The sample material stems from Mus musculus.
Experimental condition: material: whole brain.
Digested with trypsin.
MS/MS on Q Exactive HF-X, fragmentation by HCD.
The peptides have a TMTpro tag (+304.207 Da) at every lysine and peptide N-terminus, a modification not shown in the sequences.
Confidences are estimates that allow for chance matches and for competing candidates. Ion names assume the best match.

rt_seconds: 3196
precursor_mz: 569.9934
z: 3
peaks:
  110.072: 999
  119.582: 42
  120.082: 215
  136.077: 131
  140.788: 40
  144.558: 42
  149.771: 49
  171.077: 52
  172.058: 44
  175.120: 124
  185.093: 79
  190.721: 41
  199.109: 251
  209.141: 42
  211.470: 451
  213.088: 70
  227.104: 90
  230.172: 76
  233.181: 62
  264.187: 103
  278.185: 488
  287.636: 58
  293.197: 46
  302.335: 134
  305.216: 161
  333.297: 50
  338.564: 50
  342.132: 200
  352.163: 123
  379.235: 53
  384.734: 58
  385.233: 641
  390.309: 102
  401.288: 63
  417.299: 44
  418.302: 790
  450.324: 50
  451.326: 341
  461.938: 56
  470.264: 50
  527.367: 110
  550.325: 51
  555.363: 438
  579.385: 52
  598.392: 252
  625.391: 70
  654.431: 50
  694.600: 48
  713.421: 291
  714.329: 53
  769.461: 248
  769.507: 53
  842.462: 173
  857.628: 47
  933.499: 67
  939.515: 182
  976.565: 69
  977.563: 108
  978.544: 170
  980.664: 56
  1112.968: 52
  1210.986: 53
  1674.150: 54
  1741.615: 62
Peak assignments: [(451.326, "y1"), (598.392, "y2"), (713.421, "y3"), (842.462, "y4"), (939.515, "y5"), (470.264, "y5++"), (418.302, "b1"), (555.363, "b2"), (278.185, "b2++"), (654.431, "b3"), (769.461, "b4"), (385.233, "b4++"), (390.309, "a1"), (527.367, "a2"), (185.093, "DP-CO internal"), (199.109, "PE-CO internal"), (213.088, "DP internal"), (227.104, "PE internal"), (342.132, "DPE internal"), (352.163, "HVD internal"), (110.072, "imm(H)"), (120.082, "imm(F)"), (305.216, "intact tag")]
Rank 1: LHVDPEN[+0.9840]FK
Confidence: 0.99
Not ruled out: nothing close
Modified residues: deamidation on N7
Elemental formula: C66[13C]14H124N14[15N]4O22
Calculated mass: 1706.9489 Da
Explained intensity: 68%
Cleavages seen: 8 of 8
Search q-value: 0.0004
Precursor neutral mass: 1706.958 Da